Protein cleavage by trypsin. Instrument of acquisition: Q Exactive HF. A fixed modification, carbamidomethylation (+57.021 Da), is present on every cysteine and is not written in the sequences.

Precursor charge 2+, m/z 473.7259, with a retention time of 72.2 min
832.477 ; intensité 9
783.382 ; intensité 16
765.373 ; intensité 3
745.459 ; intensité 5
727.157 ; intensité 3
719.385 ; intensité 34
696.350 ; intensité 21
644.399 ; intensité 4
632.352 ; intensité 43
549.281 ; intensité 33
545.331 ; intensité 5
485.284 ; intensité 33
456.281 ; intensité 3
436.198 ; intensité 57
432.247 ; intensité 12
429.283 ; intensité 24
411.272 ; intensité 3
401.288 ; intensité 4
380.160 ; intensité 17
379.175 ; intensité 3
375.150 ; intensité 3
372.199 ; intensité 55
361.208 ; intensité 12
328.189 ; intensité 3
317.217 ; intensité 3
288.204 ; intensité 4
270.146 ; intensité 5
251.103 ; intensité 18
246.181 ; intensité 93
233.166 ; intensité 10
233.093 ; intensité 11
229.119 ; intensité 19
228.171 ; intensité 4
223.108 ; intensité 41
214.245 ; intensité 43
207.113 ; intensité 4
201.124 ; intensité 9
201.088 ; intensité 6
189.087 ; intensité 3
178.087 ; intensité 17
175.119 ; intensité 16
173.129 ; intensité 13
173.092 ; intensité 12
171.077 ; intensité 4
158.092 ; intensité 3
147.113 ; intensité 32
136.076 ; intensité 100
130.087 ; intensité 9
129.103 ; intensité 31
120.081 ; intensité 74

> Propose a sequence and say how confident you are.
YSFLGGM[Oxidation]R
ID confidence: confident, 99%

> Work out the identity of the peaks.
imm(F) 120.081
imm(Y) 136.076
y1-NH3 158.092
y1 175.119
a2 223.108
b2-H2O 233.093
b2 251.103
y4-CH4SO 372.199
y3 379.175
b3-H2O 380.160
y4 436.198
y5-CH4SO 485.284
y5 549.281
y6-CH4SO 632.352
y6 696.350
y7-CH4SO 719.385
y7-H2O 765.373
y7 783.382

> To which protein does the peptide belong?
NADH-quinone oxidoreductase subunit H (nuoH, B9L624, Nautilia profundicola), residues 139 to 146.